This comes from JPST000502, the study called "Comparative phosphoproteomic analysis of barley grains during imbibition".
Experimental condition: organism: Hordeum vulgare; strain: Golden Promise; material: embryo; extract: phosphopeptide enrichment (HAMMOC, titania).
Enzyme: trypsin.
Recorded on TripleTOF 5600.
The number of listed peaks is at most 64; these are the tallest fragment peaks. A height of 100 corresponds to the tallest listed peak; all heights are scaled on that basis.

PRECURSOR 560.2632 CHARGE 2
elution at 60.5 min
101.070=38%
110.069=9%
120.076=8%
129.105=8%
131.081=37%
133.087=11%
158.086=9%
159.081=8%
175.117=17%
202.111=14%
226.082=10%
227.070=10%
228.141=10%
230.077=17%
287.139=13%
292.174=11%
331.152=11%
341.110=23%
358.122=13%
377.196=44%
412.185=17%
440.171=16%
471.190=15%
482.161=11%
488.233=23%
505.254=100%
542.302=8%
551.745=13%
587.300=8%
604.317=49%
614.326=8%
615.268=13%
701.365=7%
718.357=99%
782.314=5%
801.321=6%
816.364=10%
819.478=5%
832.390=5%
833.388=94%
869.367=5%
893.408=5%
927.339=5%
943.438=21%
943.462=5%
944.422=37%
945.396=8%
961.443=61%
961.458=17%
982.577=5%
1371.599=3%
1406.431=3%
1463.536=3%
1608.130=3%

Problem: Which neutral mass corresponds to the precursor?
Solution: Subtract 1.00728 from the m/z and multiply the result by 2: 1118.512 Da.

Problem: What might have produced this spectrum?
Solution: SAQDNVQCVR
Certainty: confident
Not ruled out: n/a

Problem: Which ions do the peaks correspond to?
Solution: y(1) at 175.12, y(3) at 377.20, y(4) at 505.25, y(5) at 604.32, y(6) at 718.36, y(7) at 833.39, y(8) at 961.46, b(3) at 287.14, b(6) at 615.27, b(9) at 945.40, y(4)-NH3 at 488.23, y(5)-NH3 at 587.30, y(7)-NH3 at 816.36, y(8)-H2O at 943.44, y(8)-NH3 at 944.42, a(2) at 131.08, parent-NH3²⁺ at 551.75, internal DN at 230.08, Q immonium at 101.07

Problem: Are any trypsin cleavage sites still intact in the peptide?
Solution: No missed cleavages.

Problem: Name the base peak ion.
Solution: The ion y(4) gives the peak at m/z 505.254; it corresponds to the last 4 residues (QCVR), charge 1+.